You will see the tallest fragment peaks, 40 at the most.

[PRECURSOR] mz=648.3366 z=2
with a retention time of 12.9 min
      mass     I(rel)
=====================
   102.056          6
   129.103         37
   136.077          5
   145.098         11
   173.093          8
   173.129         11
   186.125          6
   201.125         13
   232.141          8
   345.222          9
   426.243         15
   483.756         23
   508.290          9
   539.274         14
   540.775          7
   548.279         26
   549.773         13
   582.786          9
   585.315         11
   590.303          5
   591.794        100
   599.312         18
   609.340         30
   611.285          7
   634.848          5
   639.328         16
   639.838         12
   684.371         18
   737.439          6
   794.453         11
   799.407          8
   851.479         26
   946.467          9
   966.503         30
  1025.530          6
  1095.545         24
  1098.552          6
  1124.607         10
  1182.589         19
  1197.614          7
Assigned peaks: 232.141 is y2, 345.222 is y3, 508.290 is y4, 609.340 is y5, 737.439 is y6, 794.453 is y7, 851.479 is y8, 426.243 is y8++, 966.503 is y9, 483.756 is y9++, 1095.545 is y10, 548.279 is y10++, 1182.589 is y11, 591.794 is y11++, 201.125 is b2, 539.274 is y10-H2O++, 582.786 is y11-H2O++, 173.129 is a2, 639.328 is p-H2O++, 186.125 is internal GK, 102.056 is immonium E, 136.077 is immonium Y
ID: ISEN(+0.98)GGKTYLGR - 99%
Mods: deamidation on N4 | Chemical formula: C55H90N16O20 | Precursor mass error: +5.3 ppm | Explained intensity: 68% | Source protein: 2-isopropylmalate synthase (leuA, A0A1M6E579) | Location: 467-478 | Measured neutral mass: 1294.659 Da | Residues the ladder does not order: G11-R12

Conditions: The sample analysed here came from Desulfofundulus sp. TPOSR. Sample conditions: strain: TPOSR (DSM 110707); genome: GCF_011393055.1; material: cells; time: mid-exponential phase. The enzyme used for digestion was trypsin. Instrument = Orbitrap Exploris 480; fragmentation = HCD.